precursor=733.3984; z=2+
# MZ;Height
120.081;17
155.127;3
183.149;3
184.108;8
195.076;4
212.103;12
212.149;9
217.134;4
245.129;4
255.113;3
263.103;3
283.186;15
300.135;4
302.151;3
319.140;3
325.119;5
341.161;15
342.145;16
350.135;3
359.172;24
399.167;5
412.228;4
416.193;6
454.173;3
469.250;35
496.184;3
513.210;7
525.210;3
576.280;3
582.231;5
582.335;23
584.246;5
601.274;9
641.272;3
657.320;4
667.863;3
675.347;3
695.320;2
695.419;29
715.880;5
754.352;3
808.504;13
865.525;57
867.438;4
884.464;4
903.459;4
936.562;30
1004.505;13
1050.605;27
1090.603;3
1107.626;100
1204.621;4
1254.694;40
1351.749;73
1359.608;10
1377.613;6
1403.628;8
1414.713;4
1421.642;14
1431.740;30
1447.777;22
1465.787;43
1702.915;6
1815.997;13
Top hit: NPFGNAGLLLGEAGK[Label:13C(6)15N(2)]
P(correct): 0.99
PTMs: a heavy SILAC label on K15 | Chemical formula: C59[13C]6H104N16[15N]2O20 | Monoisotopic mass: 1464.7816 Da | Mass error: +0.4 ppm | Explained intensity: 78% | Backbone bonds with an ion: 14 of 14 | From protein: Very long-chain specific acyl-CoA dehydrogenase, mitochondrial (ACADVL, P49748) | Position in protein: 493-507 | Organism: Homo sapiens
Identified fragments: 120.081: Imm-F | 155.127: y1 | 184.108: a2 | 195.076: b2-17 | 212.103: b2 | 212.149: y2 | 217.134: int. PF-28 | 245.129: int. PF | 283.186: y3 | 302.151: int. PFG | 319.140: int. FGN | 341.161: b3-18 | 342.145: b3-17 | 359.172: b3 | 399.167: b4-17 | 412.228: y4 | 416.193: b4 | 469.250: y5 | 513.210: b5-17 | 582.335: y6 | 584.246: b6-17 | 601.274: b6 | 641.272: b7-17 | 667.863: y14-17(2+) | 695.419: y7 | 754.352: b8-17 | 808.504: y8 | 865.525: y9 | 867.438: b9-17 | 884.464: b9 | 936.562: y10 | 1050.605: y11 | 1090.603: y12-17 | 1107.626: y12 | 1254.694: y13 | 1351.749: y14 | 1465.787: prec

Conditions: Species sampled: Homo sapiens. Digestion of the proteins employed trypsin. The mass spectrometer used for acquisition was Orbitrap Fusion Lumos. The software merged each recognised isotope cluster into one peak at charge 1.